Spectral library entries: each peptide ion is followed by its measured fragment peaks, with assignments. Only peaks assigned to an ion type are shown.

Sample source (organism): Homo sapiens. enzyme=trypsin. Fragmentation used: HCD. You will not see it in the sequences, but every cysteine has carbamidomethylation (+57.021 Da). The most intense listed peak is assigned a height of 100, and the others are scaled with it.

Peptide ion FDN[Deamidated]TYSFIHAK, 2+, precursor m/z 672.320
(110.0713, 27) (Imm-H) / (120.0806, 100) (Imm-F) / (129.1017, 23) (y1-H2O) / (130.0859, 10) (y1-NH3) / (136.0753, 73) (Imm-Y) /
(147.1123, 21) (y1) / (189.0867, 11) (int(N[Deamidated]T-CO)) / (201.1223, 5) (y2-NH3) / (209.1036, 4) (int(HA)) / (217.0795, 4) (int(N[Deamidated]T)) /
(218.1499, 10) (y2) / (235.1072, 35) (a2) / (263.1023, 19) (b2) / (355.2071, 27) (y3) / (461.1640, 7) (b4-H2O) /
(468.2915, 6) (y4) / (541.2667, 10) (y9++) / (615.3539, 8) (y5) / (702.3918, 25) (y6) / (865.4512, 40) (y7) /
(966.4935, 12) (y8) / (1081.5306, 24) (y9) / (1196.5592, 15) (y10)
Confidence in the match: 90%

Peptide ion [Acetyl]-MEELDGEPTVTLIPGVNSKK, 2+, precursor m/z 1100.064
(102.0548, 2) (Imm-E) / (129.1022, 3) (y1-H2O) / (174.0578, 9) (b1) / (231.0965, 2) (int(EE-CO)) / (241.0810, 2) (int(EE-H2O)) /
(259.0918, 23) (int(EE)) / (275.2063, 2) (y2) / (303.1003, 17) (b2) / (358.1600, 4) (int(ELD)) / (362.2392, 2) (y3) /
(372.1754, 2) (int(EEL)) / (399.2235, 7) (int(PTVT)) / (414.1299, 2) (b3-H2O) / (415.1805, 4) (int(ELDG)) / (432.1425, 54) (b3) /
(458.2724, 11) (y4-H2O) / (476.2817, 6) (y4) / (487.2022, 3) (int(EELD)) / (512.3038, 5) (int(PTVTL)) / (517.2271, 2) (a4) /
(527.2155, 3) (b4-H2O) / (545.2263, 31) (b4) / (583.3172, 7) (int(PGVNSK)) / (625.3907, 8) (int(PTVTLI)) / (642.2425, 2) (b5-H2O) /
(660.2509, 8) (b5) / (677.4061, 3) (y13++) / (717.2723, 13) (b6) / (729.4232, 100) (y7) / (842.5103, 12) (y8) /
(846.3126, 16) (b7) / (955.5869, 3) (y9) / (1056.6371, 12) (y10) / (1353.8071, 37) (y13) / (1539.8536, 2) (y15) /
(1654.8892, 3) (y16)
Confidence in the match: 99%

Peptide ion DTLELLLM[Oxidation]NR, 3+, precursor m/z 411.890
(175.1195, 10) (y1) / (187.1448, 6) (int(TL-CO)) / (189.0875, 30) (a2) / (197.1292, 10) (int(TL-H2O)) / (199.0720, 6) (b2-H2O) /
(199.1810, 10) (int(LL-CO)) / (215.1397, 29) (int(TL)) / (217.0826, 19) (b2) / (225.1238, 4) (int(LE-H2O)) / (227.1760, 5) (int(LL)) /
(243.1344, 39) (int(LE)) / (272.1358, 11) (y2-NH3) / (275.1447, 4) (y4++) / (289.1627, 32) (y2) / (312.1562, 29) (b3-H2O) /
(326.1712, 4) (int(TLE-H2O)) / (330.1667, 9) (b3) / (338.2078, 4) (int(LEL-H2O)) / (344.1830, 6) (int(TLE)) / (356.2186, 19) (int(LEL)) /
(372.2001, 48) (y3-CH4SO) / (419.1721, 4) (y3-NH3) / (431.2151, 3) (a4) / (436.1986, 100) (y3) / (441.1976, 13) (b4-H2O) /
(457.2672, 2) (int(TLEL)) / (459.2098, 29) (b4) / (485.2845, 59) (y4-CH4SO) / (532.2565, 3) (y4-NH3) / (544.3000, 4) (a5) /
(549.2832, 100) (y4) / (554.2832, 21) (b5-H2O) / (572.2942, 23) (b5) / (598.3693, 11) (y5-CH4SO) / (662.3673, 19) (y5) /
(667.3676, 8) (b6-H2O) / (685.3796, 7) (b6) / (711.4529, 8) (y6-CH4SO) / (775.4522, 15) (y6)
Confidence in the match: 99%

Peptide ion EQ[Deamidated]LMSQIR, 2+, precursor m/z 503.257
(175.1197, 13) (y1) / (215.1402, 2) (int(Q[Deamidated]L-CO)) / (216.0981, 4) (int(SQ)) / (217.1377, 9) (int(LM-CO)) / (219.0812, 1) (int(MS)) /
(231.0984, 31) (a2) / (241.0827, 21) (b2-H2O) / (243.1362, 1) (int(Q[Deamidated]L)) / (245.1324, 4) (int(LM)) / (259.0932, 30) (b2) /
(271.1768, 2) (y2-NH3) / (288.2032, 10) (y2) / (308.6681, 2) (y5-H2O++) / (317.6717, 1) (y5++) / (354.1673, 37) (b3-H2O) /
(365.2097, 2) (y6-H2O++) / (372.1792, 5) (b3) / (399.2362, 2) (y3-NH3) / (416.2640, 14) (y3) / (486.2691, 5) (y4-NH3) /
(572.2457, 1) (b5-H2O) / (616.3228, 4) (y5-H2O) / (617.3098, 2) (y5-NH3) / (634.3364, 100) (y5) / (747.4211, 77) (y6) /
(858.4459, 1) (y7-H2O)
Confidence in the match: 99%

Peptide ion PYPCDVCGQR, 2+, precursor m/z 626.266
(136.0758, 6) (Imm-Y) / (175.1190, 4) (y1) / (230.0955, 3) (int(PC-CO)) / (233.1283, 70) (a2) / (258.0901, 6) (int(PC)) /
(261.1233, 23) (b2) / (360.1977, 2) (y3) / (373.1170, 4) (int(PCD)) / (447.6810, 3) (y7++) / (472.1866, 2) (int(PCDV)) /
(496.2074, 100) (y8++) / (520.2300, 7) (y4) / (577.7397, 12) (y9++) / (619.2952, 9) (y5) / (734.3228, 12) (y6) /
(894.3566, 11) (y7) / (991.4074, 73) (y8) / (1154.4794, 3) (y9)
Confidence in the match: 99%